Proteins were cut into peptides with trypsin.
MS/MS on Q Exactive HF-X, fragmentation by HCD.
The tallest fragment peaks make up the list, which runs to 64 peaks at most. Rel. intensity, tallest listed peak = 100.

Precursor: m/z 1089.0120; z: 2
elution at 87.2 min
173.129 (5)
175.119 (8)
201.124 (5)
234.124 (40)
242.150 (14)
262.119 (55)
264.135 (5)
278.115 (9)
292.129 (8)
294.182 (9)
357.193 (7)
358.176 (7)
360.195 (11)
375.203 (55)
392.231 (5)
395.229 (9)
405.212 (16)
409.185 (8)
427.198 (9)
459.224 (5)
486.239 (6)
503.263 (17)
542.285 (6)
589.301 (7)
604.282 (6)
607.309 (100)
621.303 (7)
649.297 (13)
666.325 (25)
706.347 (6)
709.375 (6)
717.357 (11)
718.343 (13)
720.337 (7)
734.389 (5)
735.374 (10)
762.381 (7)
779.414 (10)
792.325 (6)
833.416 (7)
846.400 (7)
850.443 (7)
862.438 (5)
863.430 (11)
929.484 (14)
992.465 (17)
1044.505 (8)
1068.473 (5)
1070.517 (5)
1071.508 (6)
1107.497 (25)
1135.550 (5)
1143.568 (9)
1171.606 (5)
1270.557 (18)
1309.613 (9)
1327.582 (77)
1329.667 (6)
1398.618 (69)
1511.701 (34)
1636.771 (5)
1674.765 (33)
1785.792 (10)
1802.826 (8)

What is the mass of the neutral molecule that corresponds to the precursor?
2176.009 Da, the result of (m/z minus 1.00728) times 2.

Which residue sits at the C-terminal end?
K, lysine.

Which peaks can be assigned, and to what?
294.182 is y(2) +FK; 395.229 is y(3) +T; 607.309 is y(5) +PD; 735.374 is y(6) +Q; 863.430 is y(7) +Q; 992.465 is y(8) +E; 1107.497 is y(9) +D; 1270.557 is y(10) +Y; 1327.582 is y(11) +G; 1398.618 is y(12) +A; 1511.701 is y(13) +L; 1674.765 is y(14) +Y; 1802.826 is y(15) +Q; 262.119 is b(2) +NF; 375.203 is b(3) +L; 503.263 is b(4) +Q; 666.325 is b(5) +Y; 779.414 is b(6) +L; 850.443 is b(7) +A; 589.301 is y(5)-H2O; 717.357 is y(6)-H2O; 718.343 is y(6)-NH3; 846.400 is y(7)-NH3; 1785.792 is y(15)-NH3; 357.193 is b(3)-H2O; 358.176 is b(3)-NH3; 486.239 is b(4)-NH3; 649.297 is b(5)-NH3; 762.381 is b(6)-NH3; 833.416 is b(7)-NH3; 234.124 is a(2); 242.150 is internal-LQ; 264.135 is internal-QY-CO; 292.129 is internal-QY; 405.212 is internal-LQY

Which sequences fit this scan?
1. NFLQYLAGYDEQQPDTFK (secure)

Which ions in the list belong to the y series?
y2, y3, y5, y6, y7, y8, y9, y10, y11, y12, y13, y14 and y15.

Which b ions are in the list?
b2, b3, b4, b5, b6 and b7.

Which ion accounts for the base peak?
The peak at m/z 607.309 comes from y(5), that is, the last 5 residues (PDTFK), charge 1+.